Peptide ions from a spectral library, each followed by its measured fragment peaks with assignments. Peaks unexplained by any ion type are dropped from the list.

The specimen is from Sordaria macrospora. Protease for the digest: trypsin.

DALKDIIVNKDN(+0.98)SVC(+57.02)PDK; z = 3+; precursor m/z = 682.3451
147.11 <251> = y1 / 159.08 <162> = a2 /
185.13 <36> = AL internal / 187.07 <213> = b2 /
201.12 <53> = DI-28 internal / 213.09 <51> = PD internal /
229.12 <112> = DI internal / 242.19 <101> = LK internal /
243.14 <117> = NK internal / 244.13 <88> = y2-18 /
262.14 <84> = y2 / 300.16 <30> = b3 /
341.18 <52> = y3-18 / 342.20 <138> = DII internal /
357.21 <115> = LKD internal / 358.17 <38> = NKD internal /
359.19 <694> = y3 / 373.12 <48> = C(+57.02)PD internal /
457.24 <31> = VNKD internal / 470.30 <107> = LKDI internal /
473.20 <39> = NKDN(+0.98) internal / 502.20 <44> = y4-17 /
519.22 <245> = y4 / 525.26 <82> = b5-18 /
543.28 <311> = b5 / 613.34 <47> = b11^2 /
618.29 <96> = y5 / 628.36 <30> = a6 /
656.36 <582> = b6 / 676.67 <43> = parent-17^3 /
705.32 <759> = y6 / 769.45 <292> = b7 /
803.32 <49> = y7-17 / 809.38 <116> = y14^2 /
820.35 <699> = y7 / 868.51 <178> = b8 /
917.36 <68> = y8-18 / 935.38 <999> = y8 /
1063.47 <263> = y9 / 1160.48 <62> = y10-17 /
1177.52 <439> = y10 / 1276.58 <140> = y11 /
1323.68 <86> = b12-17 / 1600.76 <91> = y14-17
Conf.: 99%

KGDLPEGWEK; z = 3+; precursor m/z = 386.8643
84.04 <91> = imm(E-18) / 84.08 <669> = imm(K-17) /
86.10 <474> = imm(L/I) / 101.11 <18> = a1 /
102.06 <192> = imm(E) / 129.10 <330> = y1-18 /
130.09 <117> = y1-17 / 147.11 <229> = y1 /
159.09 <166> = imm(W) / 168.11 <16> = b2-18 /
186.12 <22> = b2 / 199.11 <59> = b4-17^2 /
216.11 <92> = GW-28 internal / 227.10 <67> = PE internal /
244.11 <197> = GW internal / 258.14 <228> = y2-18 /
276.16 <216> = y2 / 283.14 <175> = b3-18 /
284.12 <88> = b3-17 / 286.14 <20> = GDL internal /
301.15 <266> = b3 / 316.13 <27> = WE internal /
396.22 <119> = b4-18 / 397.21 <105> = b4-17 /
414.23 <999> = b4 / 462.23 <87> = y3 /
483.29 <29> = a5 / 511.28 <21> = b5 /
519.26 <516> = y4 / 630.29 <416> = y5-18 /
648.30 <249> = y5 / 727.34 <100> = y6-18
Conf.: 99%